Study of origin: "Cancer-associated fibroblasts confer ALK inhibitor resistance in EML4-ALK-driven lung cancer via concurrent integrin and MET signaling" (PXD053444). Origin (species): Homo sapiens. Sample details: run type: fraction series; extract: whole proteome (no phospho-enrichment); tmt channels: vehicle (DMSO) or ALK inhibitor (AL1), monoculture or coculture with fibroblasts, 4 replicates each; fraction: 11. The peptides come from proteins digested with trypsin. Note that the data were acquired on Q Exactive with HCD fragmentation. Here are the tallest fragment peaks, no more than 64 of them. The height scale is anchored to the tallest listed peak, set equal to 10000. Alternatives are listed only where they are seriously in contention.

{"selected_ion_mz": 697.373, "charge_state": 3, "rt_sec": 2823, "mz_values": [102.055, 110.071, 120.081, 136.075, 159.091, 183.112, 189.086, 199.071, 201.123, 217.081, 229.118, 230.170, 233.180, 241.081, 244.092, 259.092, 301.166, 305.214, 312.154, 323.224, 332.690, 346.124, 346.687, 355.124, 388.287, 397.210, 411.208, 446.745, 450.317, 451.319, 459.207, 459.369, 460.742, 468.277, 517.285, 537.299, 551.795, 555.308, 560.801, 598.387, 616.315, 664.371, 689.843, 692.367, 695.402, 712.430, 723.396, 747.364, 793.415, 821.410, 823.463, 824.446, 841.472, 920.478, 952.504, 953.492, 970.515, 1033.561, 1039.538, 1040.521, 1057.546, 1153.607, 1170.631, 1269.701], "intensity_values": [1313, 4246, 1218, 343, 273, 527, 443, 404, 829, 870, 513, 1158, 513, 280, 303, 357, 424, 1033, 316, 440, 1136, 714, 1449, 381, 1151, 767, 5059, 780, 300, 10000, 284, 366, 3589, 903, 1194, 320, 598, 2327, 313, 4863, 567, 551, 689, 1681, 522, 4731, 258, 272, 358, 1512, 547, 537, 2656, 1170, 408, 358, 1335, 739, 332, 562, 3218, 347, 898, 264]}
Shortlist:
- [+304.2071]-YSHEVLSEENFK[+304.2071], probability 99%
Formula: C82[13C]14H146N18[15N]4O29 | Monoisotopic mass: 2089.0977 Da | Matched intensity: 89% | Backbone bonds with an ion: 11 of 11 | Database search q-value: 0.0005 | Protein: Zinc finger CCCH-type antiviral protein 1 (ZC3HAV1, Q7Z2W4) | Position in protein: 108-119 | Species: Homo sapiens | Order not shown by the fragments: none
Assigned peaks:
mz,ion
102.055,immonium E
110.071,immonium H
120.081,immonium F
136.075,immonium Y
183.112,int. LS-H2O
189.086,int. SE-CO
199.071,int. SE-H2O
201.123,int. LS
217.081,int. SE
229.118,int. EV
241.081,int. EE-H2O
244.092,int. EN
259.092,int. EE
305.214,cleaved tag
346.124,int. SEE
346.687,b3++
411.208,b4++
451.319,y1
459.207,int. LSEE
460.742,b5++
468.277,b1
517.285,b6++
537.299,b2-H2O
551.795,b7-H2O++
555.308,b2
560.801,b7++
598.387,y2
616.315,b8-H2O++
664.371,a3
689.843,b9++
692.367,b3
695.402,y3-NH3
712.430,y3
793.415,a4
821.410,b4
823.463,y4-H2O
824.446,y4-NH3
841.472,y4
920.478,b5
952.504,y5-H2O
953.492,y5-NH3
970.515,y5
1033.561,b6
1039.538,y6-H2O
1040.521,y6-NH3
1057.546,y6
1153.607,y7-NH3
1170.631,y7
1269.701,y8